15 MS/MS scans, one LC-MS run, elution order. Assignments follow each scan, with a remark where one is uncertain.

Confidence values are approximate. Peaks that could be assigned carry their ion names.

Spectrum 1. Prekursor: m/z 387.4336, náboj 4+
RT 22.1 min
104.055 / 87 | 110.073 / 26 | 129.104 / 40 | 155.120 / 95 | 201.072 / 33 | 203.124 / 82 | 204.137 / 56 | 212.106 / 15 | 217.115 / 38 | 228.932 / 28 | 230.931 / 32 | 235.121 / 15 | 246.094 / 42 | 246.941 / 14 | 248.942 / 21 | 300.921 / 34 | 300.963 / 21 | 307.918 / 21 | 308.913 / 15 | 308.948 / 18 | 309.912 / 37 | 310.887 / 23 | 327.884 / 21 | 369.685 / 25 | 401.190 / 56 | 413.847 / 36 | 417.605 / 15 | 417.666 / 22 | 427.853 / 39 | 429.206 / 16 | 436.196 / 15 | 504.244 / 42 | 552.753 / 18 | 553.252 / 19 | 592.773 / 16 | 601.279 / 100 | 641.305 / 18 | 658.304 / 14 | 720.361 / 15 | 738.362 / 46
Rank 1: none found
Neutral mass: 1545.705 Da

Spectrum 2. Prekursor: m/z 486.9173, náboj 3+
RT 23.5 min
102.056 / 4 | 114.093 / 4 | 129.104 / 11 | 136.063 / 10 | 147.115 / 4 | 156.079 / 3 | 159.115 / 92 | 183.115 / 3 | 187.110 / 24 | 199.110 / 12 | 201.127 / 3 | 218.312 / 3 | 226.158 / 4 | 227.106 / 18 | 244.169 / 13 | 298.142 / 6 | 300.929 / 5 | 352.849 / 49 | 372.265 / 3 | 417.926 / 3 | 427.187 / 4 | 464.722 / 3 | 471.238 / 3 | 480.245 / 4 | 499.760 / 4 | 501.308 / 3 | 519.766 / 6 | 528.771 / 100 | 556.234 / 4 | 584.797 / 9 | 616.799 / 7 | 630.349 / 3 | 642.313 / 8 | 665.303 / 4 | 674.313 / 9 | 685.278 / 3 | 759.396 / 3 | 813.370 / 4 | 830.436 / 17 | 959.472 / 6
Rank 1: no reliable match
Neutral mass: 1457.730 Da

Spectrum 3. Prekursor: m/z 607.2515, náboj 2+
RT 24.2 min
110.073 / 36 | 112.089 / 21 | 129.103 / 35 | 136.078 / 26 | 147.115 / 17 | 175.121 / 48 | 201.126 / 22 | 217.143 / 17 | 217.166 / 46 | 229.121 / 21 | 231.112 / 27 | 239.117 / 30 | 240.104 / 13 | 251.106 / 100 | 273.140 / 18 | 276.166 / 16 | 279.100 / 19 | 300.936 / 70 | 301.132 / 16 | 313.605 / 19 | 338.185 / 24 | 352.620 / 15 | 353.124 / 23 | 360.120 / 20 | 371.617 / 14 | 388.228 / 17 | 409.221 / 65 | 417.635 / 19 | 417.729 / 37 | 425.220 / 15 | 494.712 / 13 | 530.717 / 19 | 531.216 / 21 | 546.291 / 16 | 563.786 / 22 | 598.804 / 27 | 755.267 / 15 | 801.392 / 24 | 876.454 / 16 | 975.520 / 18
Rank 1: unknown
Neutral mass: 1212.488 Da

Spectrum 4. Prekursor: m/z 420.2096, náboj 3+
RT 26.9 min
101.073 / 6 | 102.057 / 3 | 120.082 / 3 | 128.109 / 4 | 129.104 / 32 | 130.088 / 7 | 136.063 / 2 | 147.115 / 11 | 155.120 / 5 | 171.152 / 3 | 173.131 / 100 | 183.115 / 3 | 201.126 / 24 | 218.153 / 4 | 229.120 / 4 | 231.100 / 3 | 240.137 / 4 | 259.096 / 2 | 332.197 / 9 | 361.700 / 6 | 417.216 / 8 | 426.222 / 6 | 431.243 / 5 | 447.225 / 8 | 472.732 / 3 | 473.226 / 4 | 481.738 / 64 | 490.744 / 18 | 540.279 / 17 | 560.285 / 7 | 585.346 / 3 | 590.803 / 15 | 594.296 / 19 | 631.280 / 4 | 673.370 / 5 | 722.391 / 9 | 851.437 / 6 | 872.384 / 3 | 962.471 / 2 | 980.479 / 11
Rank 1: none found
Neutral mass: 1257.607 Da

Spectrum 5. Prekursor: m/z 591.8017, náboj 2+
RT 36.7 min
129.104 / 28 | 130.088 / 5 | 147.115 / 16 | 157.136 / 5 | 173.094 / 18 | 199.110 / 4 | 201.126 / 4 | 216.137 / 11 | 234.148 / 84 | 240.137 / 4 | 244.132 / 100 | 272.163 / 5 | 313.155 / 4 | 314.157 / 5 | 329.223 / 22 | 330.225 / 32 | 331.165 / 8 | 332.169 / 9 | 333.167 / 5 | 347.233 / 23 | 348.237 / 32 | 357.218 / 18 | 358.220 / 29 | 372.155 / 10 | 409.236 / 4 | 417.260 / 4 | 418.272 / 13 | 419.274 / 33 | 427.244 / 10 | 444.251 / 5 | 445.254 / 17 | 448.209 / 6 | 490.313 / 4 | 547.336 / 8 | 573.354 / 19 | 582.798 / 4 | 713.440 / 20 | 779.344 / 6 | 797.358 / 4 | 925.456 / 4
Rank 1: no confident match
Neutral mass: 1181.589 Da

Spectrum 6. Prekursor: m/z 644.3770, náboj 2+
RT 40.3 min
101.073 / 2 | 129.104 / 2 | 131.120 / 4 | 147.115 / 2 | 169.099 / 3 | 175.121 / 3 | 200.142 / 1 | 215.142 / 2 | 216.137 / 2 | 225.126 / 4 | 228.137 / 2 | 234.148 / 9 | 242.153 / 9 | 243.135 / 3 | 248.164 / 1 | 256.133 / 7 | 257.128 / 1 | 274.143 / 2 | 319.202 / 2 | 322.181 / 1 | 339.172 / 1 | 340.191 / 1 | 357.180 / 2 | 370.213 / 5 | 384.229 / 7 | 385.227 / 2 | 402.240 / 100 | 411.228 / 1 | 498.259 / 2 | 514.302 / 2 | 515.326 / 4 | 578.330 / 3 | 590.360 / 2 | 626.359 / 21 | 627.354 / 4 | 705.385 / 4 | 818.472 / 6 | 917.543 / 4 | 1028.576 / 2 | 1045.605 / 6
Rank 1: none found
Neutral mass: 1286.739 Da

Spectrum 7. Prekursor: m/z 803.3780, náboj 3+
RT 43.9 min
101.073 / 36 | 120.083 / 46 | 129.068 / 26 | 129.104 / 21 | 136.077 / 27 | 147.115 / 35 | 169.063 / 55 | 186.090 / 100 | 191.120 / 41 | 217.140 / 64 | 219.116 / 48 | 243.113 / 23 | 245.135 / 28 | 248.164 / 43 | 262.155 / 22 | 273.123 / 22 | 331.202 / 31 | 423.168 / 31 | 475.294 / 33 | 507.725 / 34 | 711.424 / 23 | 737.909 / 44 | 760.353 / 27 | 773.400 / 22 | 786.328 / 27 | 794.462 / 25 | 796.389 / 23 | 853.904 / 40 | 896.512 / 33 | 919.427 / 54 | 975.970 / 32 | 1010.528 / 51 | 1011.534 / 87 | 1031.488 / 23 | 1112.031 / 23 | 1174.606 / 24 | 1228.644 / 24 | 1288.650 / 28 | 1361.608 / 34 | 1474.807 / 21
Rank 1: none found
Neutral mass: 2407.112 Da

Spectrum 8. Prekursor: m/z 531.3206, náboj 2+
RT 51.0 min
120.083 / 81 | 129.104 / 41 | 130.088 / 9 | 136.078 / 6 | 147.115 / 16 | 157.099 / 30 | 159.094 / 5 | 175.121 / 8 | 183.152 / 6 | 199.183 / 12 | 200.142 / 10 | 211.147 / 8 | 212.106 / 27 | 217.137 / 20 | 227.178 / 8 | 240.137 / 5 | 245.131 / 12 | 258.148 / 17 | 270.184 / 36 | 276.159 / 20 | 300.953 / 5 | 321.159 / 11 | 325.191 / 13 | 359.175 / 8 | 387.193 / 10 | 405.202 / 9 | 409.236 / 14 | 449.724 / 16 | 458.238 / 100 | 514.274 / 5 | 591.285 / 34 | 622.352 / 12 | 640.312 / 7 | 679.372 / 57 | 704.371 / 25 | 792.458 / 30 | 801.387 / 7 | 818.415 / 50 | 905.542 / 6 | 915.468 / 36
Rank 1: unknown
Neutral mass: 1060.627 Da

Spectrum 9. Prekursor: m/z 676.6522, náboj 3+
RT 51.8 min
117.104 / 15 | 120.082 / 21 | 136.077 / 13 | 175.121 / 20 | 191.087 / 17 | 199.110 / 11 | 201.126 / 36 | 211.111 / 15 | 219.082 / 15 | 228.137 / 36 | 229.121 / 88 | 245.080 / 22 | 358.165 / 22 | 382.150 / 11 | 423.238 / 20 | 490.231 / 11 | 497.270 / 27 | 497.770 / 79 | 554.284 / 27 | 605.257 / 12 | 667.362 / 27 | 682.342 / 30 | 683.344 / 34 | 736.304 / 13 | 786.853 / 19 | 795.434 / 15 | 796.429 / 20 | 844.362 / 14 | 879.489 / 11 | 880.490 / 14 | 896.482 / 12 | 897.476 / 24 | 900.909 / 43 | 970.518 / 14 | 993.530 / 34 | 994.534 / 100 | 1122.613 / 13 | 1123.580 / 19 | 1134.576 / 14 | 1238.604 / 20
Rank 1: no reliable match
Neutral mass: 2026.935 Da

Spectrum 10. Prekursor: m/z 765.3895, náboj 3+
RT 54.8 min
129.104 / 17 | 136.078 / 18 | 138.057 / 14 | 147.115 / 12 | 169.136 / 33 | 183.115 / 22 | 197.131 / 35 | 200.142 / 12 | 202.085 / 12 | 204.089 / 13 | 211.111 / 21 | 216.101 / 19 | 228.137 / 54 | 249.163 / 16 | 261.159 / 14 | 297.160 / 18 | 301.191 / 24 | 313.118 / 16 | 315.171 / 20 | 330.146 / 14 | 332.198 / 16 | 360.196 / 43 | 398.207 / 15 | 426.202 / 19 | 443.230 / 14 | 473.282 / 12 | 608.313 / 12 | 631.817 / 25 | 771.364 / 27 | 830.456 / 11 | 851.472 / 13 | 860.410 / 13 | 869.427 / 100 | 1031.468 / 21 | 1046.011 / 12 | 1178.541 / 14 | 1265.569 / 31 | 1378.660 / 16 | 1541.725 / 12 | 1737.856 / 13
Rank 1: unknown
Neutral mass: 2293.147 Da

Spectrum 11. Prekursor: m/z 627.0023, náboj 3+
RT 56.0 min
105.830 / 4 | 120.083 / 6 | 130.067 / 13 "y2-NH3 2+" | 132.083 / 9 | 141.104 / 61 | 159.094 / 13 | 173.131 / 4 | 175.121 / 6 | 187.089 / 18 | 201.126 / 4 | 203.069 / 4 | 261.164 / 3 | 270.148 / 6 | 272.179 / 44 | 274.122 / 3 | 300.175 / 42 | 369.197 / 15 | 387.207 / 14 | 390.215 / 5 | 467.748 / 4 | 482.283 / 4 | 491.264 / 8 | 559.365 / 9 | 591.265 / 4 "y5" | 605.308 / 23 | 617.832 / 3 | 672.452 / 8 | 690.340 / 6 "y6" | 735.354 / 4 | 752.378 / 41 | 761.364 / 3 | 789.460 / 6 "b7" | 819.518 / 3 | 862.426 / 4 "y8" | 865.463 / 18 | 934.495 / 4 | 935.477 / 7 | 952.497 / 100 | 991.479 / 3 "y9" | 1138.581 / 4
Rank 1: KIYGVEVVETAVEDAEK
Match confidence: 80%
Close rivals: another sequence or form - 20%
Neutral mass: 1877.985 Da
Probably mixed in: LWSLFNTTNR, 2+, precursor 626.34. Ions: y1 175.121, b2 300.175, b3 387.207, y3 390.215, y4 491.264, y5 605.308, y6 752.378, y7 865.463, y8 952.497, y9 1138.581

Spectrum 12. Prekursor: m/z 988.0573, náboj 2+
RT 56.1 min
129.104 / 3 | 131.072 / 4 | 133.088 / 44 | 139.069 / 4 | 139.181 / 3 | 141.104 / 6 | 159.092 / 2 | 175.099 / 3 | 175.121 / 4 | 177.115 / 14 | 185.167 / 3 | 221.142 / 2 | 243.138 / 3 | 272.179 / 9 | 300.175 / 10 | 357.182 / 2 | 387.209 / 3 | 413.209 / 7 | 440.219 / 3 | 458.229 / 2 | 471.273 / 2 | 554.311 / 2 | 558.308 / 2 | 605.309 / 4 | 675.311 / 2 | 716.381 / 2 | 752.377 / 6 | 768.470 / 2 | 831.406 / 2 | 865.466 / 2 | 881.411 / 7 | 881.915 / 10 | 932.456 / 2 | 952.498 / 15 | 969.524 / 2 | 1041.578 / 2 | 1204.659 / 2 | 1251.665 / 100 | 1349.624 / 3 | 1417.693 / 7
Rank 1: none found
Neutral mass: 1974.100 Da

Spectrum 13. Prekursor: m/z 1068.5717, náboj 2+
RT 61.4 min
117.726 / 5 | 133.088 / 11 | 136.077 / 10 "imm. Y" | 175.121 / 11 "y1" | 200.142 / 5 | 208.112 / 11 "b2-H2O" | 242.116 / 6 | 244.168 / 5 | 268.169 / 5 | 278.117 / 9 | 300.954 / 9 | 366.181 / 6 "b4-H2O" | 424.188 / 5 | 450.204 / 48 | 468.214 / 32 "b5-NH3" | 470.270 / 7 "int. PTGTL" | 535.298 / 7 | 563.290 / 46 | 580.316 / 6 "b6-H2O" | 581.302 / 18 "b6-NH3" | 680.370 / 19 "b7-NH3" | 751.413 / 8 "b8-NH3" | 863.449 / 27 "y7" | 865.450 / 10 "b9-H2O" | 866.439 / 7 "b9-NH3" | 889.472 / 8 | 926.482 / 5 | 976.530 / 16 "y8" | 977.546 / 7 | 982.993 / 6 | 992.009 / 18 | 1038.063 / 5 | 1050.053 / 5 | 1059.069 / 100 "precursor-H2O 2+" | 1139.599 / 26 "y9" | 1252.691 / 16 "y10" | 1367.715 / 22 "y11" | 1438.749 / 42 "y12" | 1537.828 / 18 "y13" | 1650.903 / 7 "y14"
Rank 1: QPTGTLVADIYLGNQIFER selected as M+1
Match confidence: 90%
Modified residues: none; Neutral mass: 2135.129 Da (M+1 peak)

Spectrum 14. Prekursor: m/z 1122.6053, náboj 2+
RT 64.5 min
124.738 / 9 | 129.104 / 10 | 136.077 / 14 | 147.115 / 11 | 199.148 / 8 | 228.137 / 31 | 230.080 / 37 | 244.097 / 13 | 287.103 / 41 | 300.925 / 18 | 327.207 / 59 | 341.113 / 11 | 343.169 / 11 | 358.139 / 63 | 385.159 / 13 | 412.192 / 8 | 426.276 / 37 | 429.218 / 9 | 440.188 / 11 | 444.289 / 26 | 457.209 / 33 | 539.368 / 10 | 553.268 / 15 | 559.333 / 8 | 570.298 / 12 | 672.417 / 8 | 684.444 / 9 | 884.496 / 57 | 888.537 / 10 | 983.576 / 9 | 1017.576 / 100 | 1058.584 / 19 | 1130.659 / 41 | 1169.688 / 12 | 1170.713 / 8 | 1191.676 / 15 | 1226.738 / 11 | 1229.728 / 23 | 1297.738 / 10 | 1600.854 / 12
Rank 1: unknown
Neutral mass: 2243.196 Da

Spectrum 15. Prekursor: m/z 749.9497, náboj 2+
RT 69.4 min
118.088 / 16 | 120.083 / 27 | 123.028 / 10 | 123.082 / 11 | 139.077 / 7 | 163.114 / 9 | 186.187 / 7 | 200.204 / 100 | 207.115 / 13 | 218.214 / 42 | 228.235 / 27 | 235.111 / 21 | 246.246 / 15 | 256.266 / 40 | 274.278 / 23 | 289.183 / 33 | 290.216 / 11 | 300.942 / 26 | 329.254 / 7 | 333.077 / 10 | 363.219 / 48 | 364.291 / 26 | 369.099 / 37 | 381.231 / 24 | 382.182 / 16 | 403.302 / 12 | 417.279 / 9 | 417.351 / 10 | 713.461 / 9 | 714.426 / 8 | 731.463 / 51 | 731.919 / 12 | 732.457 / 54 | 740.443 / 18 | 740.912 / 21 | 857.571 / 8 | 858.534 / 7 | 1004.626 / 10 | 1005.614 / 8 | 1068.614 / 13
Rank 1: unassigned
Neutral mass: 1497.885 Da

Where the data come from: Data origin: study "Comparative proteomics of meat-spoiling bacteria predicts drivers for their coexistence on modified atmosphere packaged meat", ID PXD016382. The sample: material: bacterial cells; medium: meat simulation medium; time: exponential growth phase. Enzyme: trypsin. MS instrument: Q Exactive HF-X | fragmentation: HCD.